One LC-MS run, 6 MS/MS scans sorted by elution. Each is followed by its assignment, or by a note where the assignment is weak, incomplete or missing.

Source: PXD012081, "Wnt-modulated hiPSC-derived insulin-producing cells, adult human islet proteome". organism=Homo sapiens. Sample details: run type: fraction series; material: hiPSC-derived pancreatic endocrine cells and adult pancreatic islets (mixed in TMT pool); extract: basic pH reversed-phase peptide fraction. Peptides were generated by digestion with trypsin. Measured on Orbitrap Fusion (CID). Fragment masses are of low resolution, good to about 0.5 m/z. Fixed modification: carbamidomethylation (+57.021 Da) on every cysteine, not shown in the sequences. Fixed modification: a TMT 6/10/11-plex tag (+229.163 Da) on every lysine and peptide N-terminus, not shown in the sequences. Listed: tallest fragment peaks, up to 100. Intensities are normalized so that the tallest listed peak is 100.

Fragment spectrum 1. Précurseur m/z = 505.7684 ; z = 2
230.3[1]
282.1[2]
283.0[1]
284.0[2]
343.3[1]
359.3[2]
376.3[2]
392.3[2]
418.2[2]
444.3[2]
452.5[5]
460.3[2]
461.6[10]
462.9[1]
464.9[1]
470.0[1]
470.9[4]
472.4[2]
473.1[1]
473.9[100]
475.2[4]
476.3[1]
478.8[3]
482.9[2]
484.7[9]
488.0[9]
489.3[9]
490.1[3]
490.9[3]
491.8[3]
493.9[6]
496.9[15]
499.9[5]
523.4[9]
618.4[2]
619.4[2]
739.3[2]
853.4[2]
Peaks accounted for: none made
Likeliest peptide: not identified

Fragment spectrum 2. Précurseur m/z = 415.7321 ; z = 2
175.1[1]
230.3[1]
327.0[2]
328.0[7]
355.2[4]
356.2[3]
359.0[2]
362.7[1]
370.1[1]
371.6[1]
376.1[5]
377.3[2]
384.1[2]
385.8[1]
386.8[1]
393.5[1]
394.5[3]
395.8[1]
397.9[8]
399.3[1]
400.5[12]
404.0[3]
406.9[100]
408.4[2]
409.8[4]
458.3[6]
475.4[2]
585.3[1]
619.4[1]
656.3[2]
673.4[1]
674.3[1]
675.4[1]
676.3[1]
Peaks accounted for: none made
Likeliest peptide: no reliable match

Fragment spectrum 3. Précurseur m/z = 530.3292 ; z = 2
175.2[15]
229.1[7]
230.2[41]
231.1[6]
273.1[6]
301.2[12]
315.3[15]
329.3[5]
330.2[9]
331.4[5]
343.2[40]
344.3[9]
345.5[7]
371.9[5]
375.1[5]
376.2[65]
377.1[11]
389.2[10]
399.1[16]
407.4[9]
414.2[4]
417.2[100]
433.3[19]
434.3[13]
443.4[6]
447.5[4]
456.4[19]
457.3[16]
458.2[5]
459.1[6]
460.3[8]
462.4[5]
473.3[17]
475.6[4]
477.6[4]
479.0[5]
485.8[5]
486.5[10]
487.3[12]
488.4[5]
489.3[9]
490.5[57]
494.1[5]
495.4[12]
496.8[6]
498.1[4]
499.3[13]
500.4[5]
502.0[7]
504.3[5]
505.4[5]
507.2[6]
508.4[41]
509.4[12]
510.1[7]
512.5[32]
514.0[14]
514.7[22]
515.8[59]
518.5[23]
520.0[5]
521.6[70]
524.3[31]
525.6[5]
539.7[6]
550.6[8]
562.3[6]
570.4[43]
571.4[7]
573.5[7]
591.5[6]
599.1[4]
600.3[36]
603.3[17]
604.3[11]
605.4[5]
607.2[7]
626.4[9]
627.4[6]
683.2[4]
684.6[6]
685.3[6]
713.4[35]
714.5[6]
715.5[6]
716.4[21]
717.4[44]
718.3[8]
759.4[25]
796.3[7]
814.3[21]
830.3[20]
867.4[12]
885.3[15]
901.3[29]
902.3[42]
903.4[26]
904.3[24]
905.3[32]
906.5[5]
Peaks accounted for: none made
Likeliest peptide: unidentified

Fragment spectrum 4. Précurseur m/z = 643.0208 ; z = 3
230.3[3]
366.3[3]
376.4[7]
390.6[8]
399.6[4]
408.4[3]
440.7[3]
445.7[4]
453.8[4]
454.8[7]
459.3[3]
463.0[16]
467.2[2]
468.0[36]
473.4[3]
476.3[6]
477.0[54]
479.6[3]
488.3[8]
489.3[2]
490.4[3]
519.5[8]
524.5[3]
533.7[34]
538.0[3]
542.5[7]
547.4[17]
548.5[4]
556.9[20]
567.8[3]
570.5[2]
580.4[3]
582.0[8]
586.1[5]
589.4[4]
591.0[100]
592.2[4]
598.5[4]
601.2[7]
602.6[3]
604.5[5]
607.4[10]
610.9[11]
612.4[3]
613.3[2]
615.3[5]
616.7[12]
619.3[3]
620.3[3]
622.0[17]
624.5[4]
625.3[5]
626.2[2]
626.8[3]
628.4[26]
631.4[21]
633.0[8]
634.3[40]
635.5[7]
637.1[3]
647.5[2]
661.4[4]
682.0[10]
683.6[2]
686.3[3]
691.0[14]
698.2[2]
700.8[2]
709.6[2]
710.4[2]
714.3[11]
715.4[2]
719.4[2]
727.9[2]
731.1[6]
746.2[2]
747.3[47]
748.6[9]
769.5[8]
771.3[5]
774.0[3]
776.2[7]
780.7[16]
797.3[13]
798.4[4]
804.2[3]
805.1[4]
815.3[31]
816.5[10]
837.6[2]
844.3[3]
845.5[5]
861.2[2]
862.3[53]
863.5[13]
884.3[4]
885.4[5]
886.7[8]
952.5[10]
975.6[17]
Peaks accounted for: none made
Likeliest peptide: no confident match

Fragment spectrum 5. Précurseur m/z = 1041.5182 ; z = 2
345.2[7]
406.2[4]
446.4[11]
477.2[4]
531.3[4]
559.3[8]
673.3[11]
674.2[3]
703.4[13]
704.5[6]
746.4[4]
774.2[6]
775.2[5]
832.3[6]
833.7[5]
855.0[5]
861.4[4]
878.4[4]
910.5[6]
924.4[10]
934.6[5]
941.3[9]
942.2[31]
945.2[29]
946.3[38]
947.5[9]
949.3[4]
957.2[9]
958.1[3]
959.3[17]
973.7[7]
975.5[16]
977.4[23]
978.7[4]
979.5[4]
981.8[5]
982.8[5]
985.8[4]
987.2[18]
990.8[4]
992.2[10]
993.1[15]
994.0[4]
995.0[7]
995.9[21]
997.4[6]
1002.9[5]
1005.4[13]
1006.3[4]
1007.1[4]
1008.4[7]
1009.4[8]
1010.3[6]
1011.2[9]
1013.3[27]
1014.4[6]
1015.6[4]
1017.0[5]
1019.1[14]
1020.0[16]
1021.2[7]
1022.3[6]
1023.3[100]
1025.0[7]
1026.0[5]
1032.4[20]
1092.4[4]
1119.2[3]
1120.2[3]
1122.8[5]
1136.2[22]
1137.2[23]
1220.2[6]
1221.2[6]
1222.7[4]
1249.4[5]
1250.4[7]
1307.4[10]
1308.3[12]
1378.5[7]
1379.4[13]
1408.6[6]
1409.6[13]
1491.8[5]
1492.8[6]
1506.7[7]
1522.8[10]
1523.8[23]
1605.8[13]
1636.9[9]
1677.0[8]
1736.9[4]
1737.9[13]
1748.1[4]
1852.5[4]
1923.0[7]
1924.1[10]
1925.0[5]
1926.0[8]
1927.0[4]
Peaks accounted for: none made
Likeliest peptide: no peptide assigned

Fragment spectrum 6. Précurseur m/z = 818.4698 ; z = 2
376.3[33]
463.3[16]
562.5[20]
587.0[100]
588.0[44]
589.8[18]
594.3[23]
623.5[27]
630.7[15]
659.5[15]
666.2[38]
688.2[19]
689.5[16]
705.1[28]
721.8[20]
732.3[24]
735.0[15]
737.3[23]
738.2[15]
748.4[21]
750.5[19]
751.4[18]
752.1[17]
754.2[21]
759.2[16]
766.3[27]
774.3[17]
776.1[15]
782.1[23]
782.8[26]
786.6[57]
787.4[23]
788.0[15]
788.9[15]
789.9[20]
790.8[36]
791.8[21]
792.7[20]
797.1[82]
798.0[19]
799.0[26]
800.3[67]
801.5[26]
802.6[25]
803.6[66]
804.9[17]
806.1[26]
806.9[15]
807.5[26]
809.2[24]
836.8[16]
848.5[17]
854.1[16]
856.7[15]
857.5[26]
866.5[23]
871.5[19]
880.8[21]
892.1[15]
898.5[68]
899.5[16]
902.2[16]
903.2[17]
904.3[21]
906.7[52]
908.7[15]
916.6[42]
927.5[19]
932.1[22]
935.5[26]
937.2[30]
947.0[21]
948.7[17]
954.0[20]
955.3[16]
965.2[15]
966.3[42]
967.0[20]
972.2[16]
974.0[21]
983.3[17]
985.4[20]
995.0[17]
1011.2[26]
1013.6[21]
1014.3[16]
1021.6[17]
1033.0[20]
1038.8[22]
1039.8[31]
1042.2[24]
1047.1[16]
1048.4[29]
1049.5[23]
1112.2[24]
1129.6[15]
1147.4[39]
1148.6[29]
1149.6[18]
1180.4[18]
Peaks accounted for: none made
Likeliest peptide: none found